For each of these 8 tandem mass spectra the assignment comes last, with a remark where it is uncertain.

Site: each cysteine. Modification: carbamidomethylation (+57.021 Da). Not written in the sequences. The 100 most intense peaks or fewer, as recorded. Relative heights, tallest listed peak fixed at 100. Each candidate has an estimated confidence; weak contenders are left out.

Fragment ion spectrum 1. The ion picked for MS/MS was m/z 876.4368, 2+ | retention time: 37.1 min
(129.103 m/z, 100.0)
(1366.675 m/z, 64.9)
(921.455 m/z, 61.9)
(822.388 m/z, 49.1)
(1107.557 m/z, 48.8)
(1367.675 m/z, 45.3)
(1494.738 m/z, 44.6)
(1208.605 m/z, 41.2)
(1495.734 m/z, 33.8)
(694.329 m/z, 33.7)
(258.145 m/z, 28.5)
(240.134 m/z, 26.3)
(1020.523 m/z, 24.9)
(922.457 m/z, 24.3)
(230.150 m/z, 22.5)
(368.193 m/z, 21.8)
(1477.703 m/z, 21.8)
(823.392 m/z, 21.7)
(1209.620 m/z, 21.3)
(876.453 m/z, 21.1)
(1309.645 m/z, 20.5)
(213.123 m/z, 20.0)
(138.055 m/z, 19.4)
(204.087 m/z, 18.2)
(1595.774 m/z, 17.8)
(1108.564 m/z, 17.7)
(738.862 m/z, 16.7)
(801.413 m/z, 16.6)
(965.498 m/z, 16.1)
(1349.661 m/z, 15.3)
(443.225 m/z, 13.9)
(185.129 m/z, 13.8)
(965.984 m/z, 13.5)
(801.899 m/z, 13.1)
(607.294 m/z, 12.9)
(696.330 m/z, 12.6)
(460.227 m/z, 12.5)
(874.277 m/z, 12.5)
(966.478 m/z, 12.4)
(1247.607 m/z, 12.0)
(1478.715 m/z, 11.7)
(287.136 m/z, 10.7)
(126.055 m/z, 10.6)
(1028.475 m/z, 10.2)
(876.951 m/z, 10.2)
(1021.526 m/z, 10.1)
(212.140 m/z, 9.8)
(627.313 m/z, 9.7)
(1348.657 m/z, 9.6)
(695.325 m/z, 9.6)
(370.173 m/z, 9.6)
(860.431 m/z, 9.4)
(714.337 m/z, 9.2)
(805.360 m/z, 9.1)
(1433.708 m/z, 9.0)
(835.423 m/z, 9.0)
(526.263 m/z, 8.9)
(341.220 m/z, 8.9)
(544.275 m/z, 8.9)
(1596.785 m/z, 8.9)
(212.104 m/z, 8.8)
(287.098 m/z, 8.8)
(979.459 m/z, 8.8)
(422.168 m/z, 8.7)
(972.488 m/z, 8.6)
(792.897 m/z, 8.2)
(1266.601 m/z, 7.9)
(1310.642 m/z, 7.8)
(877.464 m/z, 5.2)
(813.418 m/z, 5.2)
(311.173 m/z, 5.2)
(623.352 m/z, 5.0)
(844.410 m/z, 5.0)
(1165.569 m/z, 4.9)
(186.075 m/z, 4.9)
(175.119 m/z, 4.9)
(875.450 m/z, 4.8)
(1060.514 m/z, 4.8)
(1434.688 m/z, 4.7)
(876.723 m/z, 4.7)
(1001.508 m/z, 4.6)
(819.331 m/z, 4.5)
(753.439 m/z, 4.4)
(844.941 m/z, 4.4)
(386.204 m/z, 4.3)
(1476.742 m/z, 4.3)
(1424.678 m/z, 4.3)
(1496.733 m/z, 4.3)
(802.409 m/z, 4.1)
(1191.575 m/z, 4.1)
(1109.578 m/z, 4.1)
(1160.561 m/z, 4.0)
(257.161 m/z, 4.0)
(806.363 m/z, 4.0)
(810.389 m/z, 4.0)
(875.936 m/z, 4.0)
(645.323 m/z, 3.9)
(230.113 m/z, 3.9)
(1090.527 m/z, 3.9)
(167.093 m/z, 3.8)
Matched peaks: y11 (1309.645) | y12 +G (1366.675) | y13 +Q (1494.738) | b2 +KE (258.145) | b3 +Q (386.204) | b4 +G (443.225) | b13 (1476.742) | b13++ (738.862) | y1-H2O (129.103) | y12-H2O (1348.657) | y12-NH3 (1349.661) | y13-NH3 (1477.703) | b2-H2O (240.134) | b3-H2O (368.193) | b7-H2O (813.418) | a2 (230.150) | y11 13C (1310.642) | y12 13C (1367.675) | y13-NH3 13C (1478.715) | y13 13C (1495.734) | y13 13C2 (1496.733)
Putative peptide: KEQGKLM(ox)GMNEITEK
Confidence: 75%
Other possibilities: KEQGKLMGM(ox)NEITEK (prob. 10%); another sequence or form (prob. 15%)

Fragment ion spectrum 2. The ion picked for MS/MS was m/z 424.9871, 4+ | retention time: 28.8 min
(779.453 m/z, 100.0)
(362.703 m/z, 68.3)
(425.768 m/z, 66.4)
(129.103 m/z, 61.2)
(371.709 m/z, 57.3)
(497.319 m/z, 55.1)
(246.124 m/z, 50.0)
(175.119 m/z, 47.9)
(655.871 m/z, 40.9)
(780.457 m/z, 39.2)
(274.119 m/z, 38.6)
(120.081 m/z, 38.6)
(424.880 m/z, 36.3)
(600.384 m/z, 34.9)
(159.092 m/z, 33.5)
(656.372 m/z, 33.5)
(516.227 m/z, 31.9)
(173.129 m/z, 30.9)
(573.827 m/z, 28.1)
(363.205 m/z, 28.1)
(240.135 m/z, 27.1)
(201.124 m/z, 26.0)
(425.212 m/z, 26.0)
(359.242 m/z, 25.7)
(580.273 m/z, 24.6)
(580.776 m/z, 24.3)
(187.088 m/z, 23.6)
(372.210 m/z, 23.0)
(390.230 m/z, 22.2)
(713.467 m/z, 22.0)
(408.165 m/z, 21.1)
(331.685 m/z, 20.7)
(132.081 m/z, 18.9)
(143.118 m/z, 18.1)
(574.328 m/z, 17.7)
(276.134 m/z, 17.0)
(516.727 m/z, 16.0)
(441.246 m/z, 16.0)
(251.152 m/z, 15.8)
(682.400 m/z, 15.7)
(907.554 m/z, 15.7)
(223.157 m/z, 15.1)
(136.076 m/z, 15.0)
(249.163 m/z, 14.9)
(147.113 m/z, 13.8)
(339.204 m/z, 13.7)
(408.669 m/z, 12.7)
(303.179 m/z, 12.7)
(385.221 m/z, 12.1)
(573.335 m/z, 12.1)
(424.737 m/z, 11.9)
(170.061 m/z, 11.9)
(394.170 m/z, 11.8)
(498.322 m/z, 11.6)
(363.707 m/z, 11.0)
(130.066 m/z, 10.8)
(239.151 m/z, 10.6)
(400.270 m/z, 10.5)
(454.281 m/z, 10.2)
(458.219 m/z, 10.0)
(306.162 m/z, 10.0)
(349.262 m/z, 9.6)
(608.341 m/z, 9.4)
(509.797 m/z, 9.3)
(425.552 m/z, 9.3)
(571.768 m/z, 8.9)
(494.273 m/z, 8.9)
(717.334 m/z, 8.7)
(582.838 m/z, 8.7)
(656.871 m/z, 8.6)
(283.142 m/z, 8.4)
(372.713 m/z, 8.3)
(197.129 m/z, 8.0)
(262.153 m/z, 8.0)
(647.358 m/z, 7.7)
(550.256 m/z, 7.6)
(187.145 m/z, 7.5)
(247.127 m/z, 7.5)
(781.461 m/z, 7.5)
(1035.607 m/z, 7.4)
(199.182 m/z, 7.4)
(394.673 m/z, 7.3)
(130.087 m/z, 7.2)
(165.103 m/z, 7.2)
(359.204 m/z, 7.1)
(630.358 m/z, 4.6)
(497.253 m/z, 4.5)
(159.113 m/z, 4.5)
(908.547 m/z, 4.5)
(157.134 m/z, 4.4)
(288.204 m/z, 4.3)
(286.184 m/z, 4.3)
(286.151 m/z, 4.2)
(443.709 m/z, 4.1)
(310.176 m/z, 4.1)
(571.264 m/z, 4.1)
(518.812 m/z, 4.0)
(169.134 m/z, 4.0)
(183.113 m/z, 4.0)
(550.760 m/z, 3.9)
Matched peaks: y1 +R (175.119) | y3 +PK (400.270) | y4 +P (497.319) | y4++ (249.163) | y6 +GQ (682.400) | y7 +P (779.453) | y7++ (390.230) | y8 +K (907.554) | y8++ (454.281) | y9 +Q (1035.607) | y11++ +FQ (655.871) | b2 +LS (201.124) | y9-NH3++ (509.797) | y10-NH3++ (573.827) | y11-NH3++ (647.358) | b2-H2O (183.113) | a2 (173.129) | a3 (359.204) | PGQ internal (283.142) | QQK internal (385.221) | imm(F) (120.081) | imm(W) (159.092) | y4 13C (498.322) | y10-NH3++ 13C (574.328) | y11++ 13C (656.372) | y11++ 13C2 (656.871) | y7 13C (780.457) | y7 13C2 (781.461)
Putative peptide: LSWFQQKPGQPPKR
Confidence: 99%
Calculated mass: 1695.9209 Da | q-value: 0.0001 | Order not shown by the fragments: L1-S2, F4-Q5, G9-Q10, P12-K13

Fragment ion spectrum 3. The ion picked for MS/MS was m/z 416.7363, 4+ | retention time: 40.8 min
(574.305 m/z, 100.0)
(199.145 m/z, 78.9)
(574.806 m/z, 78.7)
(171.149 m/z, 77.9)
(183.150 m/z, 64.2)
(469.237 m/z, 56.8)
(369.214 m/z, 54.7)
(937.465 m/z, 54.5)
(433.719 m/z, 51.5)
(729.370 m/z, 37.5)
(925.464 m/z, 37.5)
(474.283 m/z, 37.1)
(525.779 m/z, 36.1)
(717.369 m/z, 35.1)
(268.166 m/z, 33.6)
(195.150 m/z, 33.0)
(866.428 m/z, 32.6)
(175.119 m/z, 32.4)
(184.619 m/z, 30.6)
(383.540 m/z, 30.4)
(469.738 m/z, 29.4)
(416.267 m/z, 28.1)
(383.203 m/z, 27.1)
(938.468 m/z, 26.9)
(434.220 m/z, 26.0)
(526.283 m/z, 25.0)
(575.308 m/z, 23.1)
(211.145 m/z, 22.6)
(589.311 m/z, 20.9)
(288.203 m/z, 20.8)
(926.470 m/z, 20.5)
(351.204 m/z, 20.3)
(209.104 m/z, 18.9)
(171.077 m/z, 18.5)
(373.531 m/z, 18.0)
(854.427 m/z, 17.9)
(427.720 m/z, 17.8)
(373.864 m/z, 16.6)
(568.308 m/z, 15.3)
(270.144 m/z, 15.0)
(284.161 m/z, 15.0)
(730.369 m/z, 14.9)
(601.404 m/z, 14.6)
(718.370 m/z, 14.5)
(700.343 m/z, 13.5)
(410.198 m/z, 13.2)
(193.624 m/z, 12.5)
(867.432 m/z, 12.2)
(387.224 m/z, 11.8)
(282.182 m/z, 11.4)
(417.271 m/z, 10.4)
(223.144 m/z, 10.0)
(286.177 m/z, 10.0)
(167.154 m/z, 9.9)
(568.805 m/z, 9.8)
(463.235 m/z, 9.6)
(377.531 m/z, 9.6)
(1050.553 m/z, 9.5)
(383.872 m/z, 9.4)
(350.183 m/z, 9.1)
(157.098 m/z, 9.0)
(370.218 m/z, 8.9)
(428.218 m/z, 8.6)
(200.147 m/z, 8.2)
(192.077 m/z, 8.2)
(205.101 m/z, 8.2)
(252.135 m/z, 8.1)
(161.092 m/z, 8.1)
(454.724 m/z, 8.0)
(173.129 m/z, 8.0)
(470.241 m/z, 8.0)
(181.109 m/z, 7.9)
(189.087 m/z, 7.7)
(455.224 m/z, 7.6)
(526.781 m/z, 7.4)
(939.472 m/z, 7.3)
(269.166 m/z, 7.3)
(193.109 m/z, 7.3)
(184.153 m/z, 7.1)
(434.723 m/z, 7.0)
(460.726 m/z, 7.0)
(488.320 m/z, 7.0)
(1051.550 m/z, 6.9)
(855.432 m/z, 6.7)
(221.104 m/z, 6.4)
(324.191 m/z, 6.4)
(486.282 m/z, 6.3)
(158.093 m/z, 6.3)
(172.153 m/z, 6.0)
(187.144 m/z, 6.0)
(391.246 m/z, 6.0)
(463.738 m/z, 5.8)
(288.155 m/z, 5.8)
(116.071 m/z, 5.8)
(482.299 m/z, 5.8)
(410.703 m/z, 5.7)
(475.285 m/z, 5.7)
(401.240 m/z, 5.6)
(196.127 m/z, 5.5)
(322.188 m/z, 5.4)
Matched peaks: y1 +R (175.119) | b7 (854.427) | b7++ (427.720) | b8 +A (925.464) | b8++ (463.235) | b10++ +PL (568.308) | y1-NH3 (158.093) | b3-NH3 (284.161) | b8-NH3++ (454.724) | b7++ 13C (428.218) | b8-NH3++ 13C (455.224) | b8++ 13C (463.738) | b10++ 13C (568.805) | b7 13C (855.432) | b8 13C (926.470)
Putative peptide: KATVYYQAPLEKPR
Confidence: 30%
Other possibilities: another sequence or form (prob. 70%)

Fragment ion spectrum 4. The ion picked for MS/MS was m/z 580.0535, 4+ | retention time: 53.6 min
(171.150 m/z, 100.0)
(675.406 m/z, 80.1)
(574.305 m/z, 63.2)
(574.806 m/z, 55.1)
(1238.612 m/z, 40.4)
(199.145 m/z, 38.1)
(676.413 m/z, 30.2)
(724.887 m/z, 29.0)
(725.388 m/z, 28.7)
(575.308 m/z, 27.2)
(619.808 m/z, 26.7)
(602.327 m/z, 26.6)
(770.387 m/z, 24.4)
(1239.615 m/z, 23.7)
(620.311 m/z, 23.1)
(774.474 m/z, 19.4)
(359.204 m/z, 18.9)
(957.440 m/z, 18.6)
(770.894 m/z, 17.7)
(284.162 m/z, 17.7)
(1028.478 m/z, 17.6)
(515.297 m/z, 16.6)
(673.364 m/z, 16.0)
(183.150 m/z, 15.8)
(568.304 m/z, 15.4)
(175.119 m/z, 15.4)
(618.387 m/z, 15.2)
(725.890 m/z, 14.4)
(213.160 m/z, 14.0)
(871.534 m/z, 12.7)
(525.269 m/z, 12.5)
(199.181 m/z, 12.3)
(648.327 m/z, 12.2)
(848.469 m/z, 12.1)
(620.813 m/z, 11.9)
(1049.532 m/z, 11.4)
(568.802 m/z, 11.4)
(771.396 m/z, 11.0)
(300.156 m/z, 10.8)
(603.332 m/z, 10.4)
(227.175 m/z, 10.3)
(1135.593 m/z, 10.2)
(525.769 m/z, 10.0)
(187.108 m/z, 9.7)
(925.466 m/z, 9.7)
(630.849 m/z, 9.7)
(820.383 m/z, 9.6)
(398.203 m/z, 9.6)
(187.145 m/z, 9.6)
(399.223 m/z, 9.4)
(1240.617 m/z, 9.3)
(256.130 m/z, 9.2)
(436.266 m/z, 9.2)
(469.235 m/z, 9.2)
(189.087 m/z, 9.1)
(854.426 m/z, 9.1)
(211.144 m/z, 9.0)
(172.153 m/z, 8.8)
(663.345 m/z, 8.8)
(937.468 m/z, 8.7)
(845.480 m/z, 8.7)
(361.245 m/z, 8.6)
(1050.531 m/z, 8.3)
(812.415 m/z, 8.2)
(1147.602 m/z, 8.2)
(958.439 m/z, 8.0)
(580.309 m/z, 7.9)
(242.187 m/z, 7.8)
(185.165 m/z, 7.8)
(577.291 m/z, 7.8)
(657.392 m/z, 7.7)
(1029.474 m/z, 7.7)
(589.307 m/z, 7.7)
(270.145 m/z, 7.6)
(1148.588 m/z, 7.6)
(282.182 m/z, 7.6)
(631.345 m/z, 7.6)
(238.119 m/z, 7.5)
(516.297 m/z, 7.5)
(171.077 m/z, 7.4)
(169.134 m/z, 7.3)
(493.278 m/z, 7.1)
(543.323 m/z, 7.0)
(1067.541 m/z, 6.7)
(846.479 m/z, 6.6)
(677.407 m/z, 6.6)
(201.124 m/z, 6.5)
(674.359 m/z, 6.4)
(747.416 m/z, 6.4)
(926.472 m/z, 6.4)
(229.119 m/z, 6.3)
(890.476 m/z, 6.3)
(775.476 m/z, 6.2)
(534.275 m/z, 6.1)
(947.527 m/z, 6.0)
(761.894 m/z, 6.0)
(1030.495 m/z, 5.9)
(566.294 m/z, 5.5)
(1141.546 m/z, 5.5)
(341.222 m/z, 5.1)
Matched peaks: y3 +TIK (361.245) | y6 +GTV (618.387) | y7 +G (675.406) | y8 +V (774.474) | y9 +P (871.534) | y9++ (436.266) | b3 +ADI (300.156) | b4 +V (399.223) | y2-H2O (242.187) | y7-H2O (657.392) | b8-CH4SO (812.415) | b11-CH4SO (1067.541) | y7 13C (676.413) | y8 13C (775.476)
Putative peptide: ADIVM(ox)TQTPASVSEPVGGTVTIK
Confidence: 90%
Calculated mass: 2316.1883 Da | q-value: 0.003 | Order not shown by the fragments: A1-I3, M5-E14, G18-V20, T21-K23

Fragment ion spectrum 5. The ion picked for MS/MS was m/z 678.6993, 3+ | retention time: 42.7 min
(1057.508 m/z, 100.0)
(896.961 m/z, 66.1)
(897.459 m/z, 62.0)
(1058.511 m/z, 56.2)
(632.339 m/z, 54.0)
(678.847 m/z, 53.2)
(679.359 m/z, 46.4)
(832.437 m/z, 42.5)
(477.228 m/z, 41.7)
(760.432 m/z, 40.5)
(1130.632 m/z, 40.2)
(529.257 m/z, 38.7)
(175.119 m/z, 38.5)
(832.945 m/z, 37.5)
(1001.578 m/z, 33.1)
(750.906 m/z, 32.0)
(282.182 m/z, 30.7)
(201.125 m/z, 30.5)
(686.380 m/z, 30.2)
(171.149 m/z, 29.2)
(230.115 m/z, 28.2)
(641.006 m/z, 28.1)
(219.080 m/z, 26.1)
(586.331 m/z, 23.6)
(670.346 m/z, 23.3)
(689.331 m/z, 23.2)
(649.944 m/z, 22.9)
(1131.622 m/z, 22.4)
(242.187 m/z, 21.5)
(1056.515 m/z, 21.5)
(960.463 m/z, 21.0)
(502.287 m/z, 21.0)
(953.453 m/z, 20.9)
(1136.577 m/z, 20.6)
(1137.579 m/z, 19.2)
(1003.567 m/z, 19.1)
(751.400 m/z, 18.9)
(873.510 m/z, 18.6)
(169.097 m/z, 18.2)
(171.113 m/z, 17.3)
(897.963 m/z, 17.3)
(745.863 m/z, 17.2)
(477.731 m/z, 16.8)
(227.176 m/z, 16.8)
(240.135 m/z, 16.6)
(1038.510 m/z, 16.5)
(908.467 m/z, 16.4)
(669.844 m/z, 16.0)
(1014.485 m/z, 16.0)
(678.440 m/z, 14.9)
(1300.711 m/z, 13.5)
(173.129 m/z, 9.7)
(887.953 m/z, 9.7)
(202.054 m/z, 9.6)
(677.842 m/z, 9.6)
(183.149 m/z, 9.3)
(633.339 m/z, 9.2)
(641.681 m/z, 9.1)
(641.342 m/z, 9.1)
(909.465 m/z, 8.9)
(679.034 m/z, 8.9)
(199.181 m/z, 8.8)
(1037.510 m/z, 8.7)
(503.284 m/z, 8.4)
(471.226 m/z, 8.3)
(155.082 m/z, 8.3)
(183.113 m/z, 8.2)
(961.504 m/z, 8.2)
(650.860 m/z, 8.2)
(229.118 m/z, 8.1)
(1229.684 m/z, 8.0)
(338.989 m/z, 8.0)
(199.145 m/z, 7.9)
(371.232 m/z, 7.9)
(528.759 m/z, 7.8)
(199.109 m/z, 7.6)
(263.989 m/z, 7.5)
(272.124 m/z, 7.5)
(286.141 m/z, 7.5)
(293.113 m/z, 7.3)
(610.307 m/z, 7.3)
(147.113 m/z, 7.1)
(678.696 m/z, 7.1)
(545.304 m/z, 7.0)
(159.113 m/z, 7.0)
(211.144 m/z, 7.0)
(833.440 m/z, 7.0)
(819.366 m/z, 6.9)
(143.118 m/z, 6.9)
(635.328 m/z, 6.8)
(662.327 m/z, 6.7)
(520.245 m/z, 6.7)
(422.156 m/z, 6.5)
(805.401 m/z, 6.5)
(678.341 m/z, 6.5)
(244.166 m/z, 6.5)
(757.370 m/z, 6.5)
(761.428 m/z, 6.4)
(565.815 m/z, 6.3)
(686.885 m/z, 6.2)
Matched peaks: y1 +R (175.119) | y4 +EQI (545.304) | y5 +S (632.339) | y6 +K (760.432) | y7 +L (873.510) | y8 +Q (1001.578) | y9 +E (1130.632) | y9++ (565.815) | y10 +V (1229.684) | y11 +A (1300.711) | y11++ (650.860) | y12++ +A (686.380) | y13++ +E (750.906) | y14++ +Y (832.437) | y15++ +E (896.961) | y16+++ +K (641.006) | b2 +LK (242.187) | b3 +E (371.232) | b7 (805.401) | y15-H2O++ (887.953) | prec+++ (678.696) | EAA internal (272.124) | EYE internal (422.156) | y5 13C (633.339) | y16+++ 13C (641.342) | y16+++ 13C2 (641.681) | prec+++ 13C (679.034) | y12++ 13C (686.885) | y6 13C (761.428) | y14++ 13C (832.945) | y14++ 13C2 (833.440) | y15++ 13C (897.459) | y15++ 13C2 (897.963)
Putative peptide: LKEYEAAVEQLKSEQIR
Confidence: 99%
Calculated mass: 2033.0793 Da | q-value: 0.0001 | Order not shown by the fragments: E14-I16

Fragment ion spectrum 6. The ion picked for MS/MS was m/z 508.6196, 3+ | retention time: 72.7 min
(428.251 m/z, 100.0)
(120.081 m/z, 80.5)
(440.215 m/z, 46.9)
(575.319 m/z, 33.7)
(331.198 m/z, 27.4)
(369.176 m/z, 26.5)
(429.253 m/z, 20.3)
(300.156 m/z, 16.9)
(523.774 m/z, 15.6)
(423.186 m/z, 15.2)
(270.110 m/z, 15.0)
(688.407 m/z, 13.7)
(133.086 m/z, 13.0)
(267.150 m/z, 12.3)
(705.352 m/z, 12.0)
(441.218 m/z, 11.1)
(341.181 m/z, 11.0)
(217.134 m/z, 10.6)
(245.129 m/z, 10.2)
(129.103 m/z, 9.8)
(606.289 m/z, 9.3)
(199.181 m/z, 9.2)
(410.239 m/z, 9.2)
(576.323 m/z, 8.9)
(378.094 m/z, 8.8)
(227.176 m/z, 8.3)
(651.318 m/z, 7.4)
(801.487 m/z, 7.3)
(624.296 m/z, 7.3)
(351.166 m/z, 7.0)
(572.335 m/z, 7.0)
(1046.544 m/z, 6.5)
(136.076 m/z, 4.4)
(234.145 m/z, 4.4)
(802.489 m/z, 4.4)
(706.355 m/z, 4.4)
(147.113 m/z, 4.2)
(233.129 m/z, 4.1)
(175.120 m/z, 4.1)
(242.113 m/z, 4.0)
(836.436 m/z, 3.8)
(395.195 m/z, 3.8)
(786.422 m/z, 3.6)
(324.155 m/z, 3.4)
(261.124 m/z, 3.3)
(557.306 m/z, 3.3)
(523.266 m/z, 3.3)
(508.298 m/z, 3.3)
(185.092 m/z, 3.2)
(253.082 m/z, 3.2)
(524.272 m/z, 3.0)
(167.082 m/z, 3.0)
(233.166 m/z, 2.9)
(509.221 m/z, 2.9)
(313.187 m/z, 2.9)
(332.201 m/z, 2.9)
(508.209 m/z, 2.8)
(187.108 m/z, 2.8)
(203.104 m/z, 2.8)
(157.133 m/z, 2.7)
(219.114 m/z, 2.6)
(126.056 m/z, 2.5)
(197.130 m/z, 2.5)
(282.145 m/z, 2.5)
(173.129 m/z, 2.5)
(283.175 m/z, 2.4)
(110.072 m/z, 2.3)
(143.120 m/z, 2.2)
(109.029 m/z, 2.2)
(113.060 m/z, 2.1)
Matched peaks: y1 +K (147.113) | y2 +S (234.145) | y3 +P (331.198) | y4 +P (428.251) | y5 +F (575.319) | y6 +L (688.407) | y7 +L (801.487) | b3 +GDP (270.110) | b4 +V (369.176) | b5 +A (440.215) | b7 +PS (624.296) | y1-H2O (129.103) | y3-H2O (313.187) | y4-H2O (410.239) | y5-H2O (557.306) | b4-H2O (351.166) | b7-H2O (606.289) | b8-H2O (705.352) | a3 (242.113) | a4 (341.181) | PS-H2O internal (167.082) | PS internal (185.092) | SV internal (187.108) | PV internal (197.130) | LL-CO internal (199.181) | FP-CO internal (217.134) | LL internal (227.176) | FP internal (245.129) | PPS internal (282.145) | imm(F) (120.081) | y3 13C (332.201) | y4 13C (429.253) | b5 13C (441.218) | y5 13C (576.323) | b8-H2O 13C (706.355) | y7 13C (802.489)
Putative peptide: GDPVAPSVLLFPPSK
Confidence: 99%
Calculated mass: 1522.8395 Da | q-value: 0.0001 | Order not shown by the fragments: G1-P3, P6-S7

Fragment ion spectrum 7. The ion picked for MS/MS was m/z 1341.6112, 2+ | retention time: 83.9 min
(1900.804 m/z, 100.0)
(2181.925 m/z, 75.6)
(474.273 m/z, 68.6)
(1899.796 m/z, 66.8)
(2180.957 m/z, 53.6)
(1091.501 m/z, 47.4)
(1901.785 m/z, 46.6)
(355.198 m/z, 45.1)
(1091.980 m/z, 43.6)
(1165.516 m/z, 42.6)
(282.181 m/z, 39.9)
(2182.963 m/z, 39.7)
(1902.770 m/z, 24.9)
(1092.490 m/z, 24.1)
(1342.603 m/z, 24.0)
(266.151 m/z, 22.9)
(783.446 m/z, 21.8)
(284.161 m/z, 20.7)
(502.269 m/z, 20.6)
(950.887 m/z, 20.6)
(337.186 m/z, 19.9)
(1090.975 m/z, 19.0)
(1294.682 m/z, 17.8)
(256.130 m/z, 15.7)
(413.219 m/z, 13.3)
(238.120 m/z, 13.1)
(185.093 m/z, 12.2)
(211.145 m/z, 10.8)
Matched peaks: none
Putative peptide: not identified

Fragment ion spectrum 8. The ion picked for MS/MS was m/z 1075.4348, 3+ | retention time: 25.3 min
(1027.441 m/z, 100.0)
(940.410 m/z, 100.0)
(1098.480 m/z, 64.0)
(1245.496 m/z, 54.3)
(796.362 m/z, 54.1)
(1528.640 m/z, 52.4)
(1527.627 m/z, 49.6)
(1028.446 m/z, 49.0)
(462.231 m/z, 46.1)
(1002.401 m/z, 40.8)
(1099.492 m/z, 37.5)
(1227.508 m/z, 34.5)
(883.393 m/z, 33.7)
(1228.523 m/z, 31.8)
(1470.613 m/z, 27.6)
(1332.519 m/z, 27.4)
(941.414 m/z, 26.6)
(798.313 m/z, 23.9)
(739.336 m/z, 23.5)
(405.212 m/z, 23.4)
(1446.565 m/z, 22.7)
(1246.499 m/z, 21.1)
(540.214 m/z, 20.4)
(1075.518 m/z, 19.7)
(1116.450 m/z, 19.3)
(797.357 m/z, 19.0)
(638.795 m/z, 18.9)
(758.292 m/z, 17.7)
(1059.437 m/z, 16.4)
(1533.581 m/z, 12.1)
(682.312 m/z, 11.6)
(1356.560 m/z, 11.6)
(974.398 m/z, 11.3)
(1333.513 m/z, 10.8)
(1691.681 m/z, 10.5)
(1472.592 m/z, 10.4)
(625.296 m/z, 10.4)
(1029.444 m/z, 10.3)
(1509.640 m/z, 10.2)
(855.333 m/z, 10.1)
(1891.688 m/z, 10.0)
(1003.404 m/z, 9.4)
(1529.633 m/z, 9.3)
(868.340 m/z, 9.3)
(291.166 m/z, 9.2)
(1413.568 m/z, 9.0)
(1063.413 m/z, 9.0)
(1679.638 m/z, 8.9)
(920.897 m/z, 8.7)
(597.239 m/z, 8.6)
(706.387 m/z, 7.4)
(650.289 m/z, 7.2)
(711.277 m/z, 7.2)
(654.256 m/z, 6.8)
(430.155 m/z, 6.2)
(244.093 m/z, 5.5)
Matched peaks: none
Putative peptide: no peptide assigned

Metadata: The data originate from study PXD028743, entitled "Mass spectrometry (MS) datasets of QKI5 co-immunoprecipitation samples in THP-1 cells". Species of origin: Homo sapiens. Co-immunoprecipitation of the RNA-binding protein QKI5 from nuclear lysates of THP-1 monocytic leukemia cells, followed by LC-MS/MS, to identify QKI5-interacting proteins. QKI5 pull-downs are compared with an IgG control pull-down. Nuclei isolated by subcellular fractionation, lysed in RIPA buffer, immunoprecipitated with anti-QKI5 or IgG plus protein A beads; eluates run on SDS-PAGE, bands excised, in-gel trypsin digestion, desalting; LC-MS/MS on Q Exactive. Recorded for this sample: strain: THP-1; material: nuclear lysate; treatment: anti-QKI5 immunoprecipitation. Proteolysis was carried out with trypsin. Spectra were acquired by HCD fragmentation; the instrument was Q Exactive.